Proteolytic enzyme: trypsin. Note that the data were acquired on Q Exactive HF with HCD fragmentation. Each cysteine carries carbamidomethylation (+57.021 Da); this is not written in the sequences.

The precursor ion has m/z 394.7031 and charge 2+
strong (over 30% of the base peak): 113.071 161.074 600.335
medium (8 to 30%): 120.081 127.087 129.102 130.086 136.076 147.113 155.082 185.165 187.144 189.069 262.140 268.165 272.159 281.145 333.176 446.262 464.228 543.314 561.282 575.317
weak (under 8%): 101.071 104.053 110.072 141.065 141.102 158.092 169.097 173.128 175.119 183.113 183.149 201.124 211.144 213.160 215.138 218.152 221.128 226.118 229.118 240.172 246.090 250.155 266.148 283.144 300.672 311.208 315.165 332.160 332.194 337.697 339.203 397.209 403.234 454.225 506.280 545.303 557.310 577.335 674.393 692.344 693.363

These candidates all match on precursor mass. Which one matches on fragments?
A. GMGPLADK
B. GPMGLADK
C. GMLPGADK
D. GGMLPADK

Answer: A
Tally of matched b and y ions: 10 for A, 5 for B, 6 for C and 6 for D.

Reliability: high, 99%
Ions assigned:
147.11	y1 +K
262.14	y2 +D
333.18	y3 +A
446.26	y4 +L
543.31	y5 +P
272.16	y5(2+)
600.34	y6 +G
300.67	y6(2+)
189.07	b2 +GM
246.09	b3 +G
129.10	y1-18
130.09	y1-17
315.17	y3-18
161.07	a2
268.17	internal GPL
339.20	internal GPLA
397.21	internal PLAD
104.05	immonium M